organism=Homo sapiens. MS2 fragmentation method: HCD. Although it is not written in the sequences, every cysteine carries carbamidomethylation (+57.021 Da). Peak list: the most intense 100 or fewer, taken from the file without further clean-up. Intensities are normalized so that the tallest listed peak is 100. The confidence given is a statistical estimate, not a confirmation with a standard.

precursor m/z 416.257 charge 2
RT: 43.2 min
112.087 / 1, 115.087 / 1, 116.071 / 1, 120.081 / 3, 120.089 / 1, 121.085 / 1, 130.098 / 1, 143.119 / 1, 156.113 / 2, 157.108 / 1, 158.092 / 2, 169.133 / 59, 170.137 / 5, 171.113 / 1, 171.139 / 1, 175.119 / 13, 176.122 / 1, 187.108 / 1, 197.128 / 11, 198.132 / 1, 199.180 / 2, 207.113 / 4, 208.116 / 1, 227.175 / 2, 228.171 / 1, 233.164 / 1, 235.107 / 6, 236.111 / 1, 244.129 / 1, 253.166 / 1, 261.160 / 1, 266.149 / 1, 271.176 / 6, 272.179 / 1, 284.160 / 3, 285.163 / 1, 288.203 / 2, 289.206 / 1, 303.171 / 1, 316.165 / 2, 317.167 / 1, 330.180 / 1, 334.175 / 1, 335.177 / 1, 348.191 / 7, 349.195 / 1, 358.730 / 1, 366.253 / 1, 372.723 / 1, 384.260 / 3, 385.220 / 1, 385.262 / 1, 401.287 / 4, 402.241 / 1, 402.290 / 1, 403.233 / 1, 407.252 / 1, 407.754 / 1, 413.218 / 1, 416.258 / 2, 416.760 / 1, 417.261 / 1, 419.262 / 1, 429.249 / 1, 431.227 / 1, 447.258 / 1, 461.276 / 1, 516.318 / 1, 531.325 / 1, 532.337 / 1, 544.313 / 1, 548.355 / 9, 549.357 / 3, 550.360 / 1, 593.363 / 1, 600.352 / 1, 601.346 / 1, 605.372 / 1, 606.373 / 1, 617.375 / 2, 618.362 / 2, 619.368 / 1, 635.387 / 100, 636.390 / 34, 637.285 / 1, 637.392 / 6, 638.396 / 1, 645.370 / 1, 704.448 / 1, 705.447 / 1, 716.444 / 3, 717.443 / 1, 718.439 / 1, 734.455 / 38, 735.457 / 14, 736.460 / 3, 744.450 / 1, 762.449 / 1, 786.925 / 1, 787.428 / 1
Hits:
1. PVSFLLR | very high
PTMs: none; Explained intensity: 97%; Cleavages seen: 6 of 6; Protein match: Arginase-2, mitochondrial (ARG2, P78540); Position in protein: 163-169; Taxon: Homo sapiens; Measured neutral mass: 830.499 Da
Annotation: 112.087: immonium R-NH3, 120.081: immonium F, 121.085: immonium F M+1, 157.108: y1-H2O, 158.092: y1-NH3, 169.133: a2, 170.137: a2 M+1, 171.139: a2 M+2, 175.119: y1, 176.122: y1 M+1, 187.108: int(VS), 197.128: b2, 198.132: b2 M+1, 199.180: int(LL-CO), 207.113: int(SF-CO), 208.116: int(SF-CO) M+1, 227.175: int(LL), 233.164: int(FL-CO), 235.107: int(SF), 236.111: int(SF) M+1, 261.160: int(FL), 266.149: b3-H2O, 271.176: y2-NH3, 272.179: y2-NH3 M+1, 284.160: b3, 285.163: b3 M+1, 288.203: y2, 289.206: y2 M+1, 316.165: int(VSF-H2O), 317.167: int(VSF-H2O) M+1, 330.180: int(SFL-H2O), 334.175: int(VSF), 335.177: int(VSF) M+1, 348.191: int(SFL), 349.195: int(SFL) M+1, 358.730: y6-H2O++, 384.260: y3-NH3, 385.262: y3-NH3 M+1, 401.287: y3, 402.290: y3 M+1, 403.233: a4, 407.252: precursor-H2O++, 407.754: precursor-H2O++ M+1, 413.218: b4-H2O, 416.258: precursor++, 416.760: precursor++ M+1, 417.261: precursor++ M+2, 431.227: b4, 447.258: int(VSFL), 461.276: int(SFLL), 516.318: a5, 531.325: y4-NH3, 544.313: b5, 548.355: y4, 549.357: y4 M+1, 550.360: y4 M+2, 617.375: y5-H2O, 618.362: y5-NH3, 619.368: y5-NH3 M+1, 635.387: y5, 636.390: y5 M+1, 637.392: y5 M+2, 638.396: y5 M+3, 716.444: y6-H2O, 717.443: y6-H2O M+1, 734.455: y6, 735.457: y6 M+1, 736.460: y6 M+2